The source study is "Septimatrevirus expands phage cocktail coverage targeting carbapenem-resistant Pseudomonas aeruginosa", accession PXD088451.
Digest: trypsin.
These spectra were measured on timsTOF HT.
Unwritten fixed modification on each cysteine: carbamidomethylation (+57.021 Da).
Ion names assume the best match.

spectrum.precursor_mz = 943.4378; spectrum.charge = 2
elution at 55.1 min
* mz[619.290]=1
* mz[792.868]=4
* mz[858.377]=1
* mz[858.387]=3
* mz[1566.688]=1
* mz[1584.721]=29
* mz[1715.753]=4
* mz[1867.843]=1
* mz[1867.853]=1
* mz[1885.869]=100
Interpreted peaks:
  619.290 b6
  792.868 y14²⁺
  858.387 y15²⁺
  1566.688 y14-H2O
  1584.721 y14
  1715.753 y15
  1885.869 precursor
Call: GLMPGYQSADEFADKEK, probability 0.60
Observed mass: 1884.861 Da